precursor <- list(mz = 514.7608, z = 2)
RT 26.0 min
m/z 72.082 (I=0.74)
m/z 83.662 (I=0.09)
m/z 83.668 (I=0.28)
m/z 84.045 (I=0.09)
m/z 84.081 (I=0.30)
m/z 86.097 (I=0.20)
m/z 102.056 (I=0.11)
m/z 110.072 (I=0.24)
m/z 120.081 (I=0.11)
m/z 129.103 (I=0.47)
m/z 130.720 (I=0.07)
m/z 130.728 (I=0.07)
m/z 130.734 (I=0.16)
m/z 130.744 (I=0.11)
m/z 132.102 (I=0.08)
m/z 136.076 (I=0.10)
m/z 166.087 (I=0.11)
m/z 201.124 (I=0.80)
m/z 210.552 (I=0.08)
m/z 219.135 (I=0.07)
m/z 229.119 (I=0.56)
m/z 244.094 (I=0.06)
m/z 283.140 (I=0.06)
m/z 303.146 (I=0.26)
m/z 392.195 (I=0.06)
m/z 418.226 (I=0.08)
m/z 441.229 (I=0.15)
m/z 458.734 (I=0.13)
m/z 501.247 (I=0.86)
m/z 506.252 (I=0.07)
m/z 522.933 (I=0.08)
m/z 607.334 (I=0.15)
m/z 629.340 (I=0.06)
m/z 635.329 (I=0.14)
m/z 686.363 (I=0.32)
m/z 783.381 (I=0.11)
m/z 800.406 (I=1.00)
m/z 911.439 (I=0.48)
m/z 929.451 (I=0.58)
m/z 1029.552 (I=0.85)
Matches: {"VENGKPTHF": "99%"}
Calculated monoisotopic mass: 1027.5087 Da; Matched intensity: 67%; Backbone bonds with an ion: 7 of 8; Protein: Filamin-B (FLNB, O75369); Species: Homo sapiens
Ions assigned: immonium V = 72.082, immonium E-H2O = 84.045, immonium K-NH3 = 84.081, immonium E = 102.056, immonium H = 110.072, immonium F = 120.081, y1 = 166.087, a2 = 201.124, b2 = 229.119, int. EN = 244.094, y2 = 303.146, y7-NH3++ = 392.195, y4 = 501.247, parent-NH3++ = 506.252, y5 = 629.340, y6 = 686.363, y7-NH3 = 783.381, y7 = 800.406, y8-H2O = 911.439, y8 = 929.451

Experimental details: Derived from Homo sapiens. Recorded for this sample: material: xenograft tumor from NSG mouse; clinical group: acute myeloid leukemia; extract: MHC class I peptides. There was no protease digestion in this experiment. The data come from Q Exactive HF.